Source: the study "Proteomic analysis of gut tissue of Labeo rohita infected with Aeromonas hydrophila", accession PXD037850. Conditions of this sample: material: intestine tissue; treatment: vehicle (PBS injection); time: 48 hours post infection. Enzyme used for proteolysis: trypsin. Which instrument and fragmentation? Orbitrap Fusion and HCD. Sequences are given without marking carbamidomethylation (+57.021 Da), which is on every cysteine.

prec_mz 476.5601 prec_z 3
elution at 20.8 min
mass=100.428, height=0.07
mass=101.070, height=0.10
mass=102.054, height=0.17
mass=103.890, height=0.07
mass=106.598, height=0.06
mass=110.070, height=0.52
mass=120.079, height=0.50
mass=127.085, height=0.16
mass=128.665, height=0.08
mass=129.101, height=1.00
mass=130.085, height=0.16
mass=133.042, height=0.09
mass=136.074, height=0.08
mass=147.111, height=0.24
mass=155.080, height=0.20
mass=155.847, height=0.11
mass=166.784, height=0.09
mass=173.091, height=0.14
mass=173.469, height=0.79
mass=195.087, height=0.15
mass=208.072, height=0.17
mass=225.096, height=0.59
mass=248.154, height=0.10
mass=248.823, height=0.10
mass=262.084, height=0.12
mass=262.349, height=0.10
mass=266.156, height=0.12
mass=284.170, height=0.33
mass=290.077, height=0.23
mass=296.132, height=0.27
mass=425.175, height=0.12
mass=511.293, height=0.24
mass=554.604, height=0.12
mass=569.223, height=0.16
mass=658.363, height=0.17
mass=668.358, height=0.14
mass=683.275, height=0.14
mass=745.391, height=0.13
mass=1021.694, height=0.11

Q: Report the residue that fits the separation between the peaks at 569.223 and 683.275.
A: It works out to 114.052, which fits asparagine (N) (residue mass 114.043).

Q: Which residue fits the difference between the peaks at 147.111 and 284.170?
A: The spacing of 137.059 matches histidine (H), whose residue mass is 137.059.

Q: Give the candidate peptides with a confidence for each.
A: SHAESGNSFNIHK - very strong, 99%

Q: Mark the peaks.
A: 129.101 (y1-H2O), 225.096 (b2), 110.070 (immonium H), 120.079 (immonium F), 284.170 (y2), 296.132 (b3), 147.111 (y1), 511.293 (y4), 658.363 (y5), 102.054 (immonium E), 569.223 (b6), 130.085 (y1-NH3), 683.275 (b7), 745.391 (y6), 425.175 (b4), 266.156 (y2-H2O)

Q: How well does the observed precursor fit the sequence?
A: Referenced to the computed m/z of 476.5603, the error is -0.3 ppm.

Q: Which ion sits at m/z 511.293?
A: Peak m/z 511.293 -> y4: the last 4 residues (NIHK), charge 1+.

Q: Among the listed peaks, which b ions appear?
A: b2, b3, b4, b6 and b7.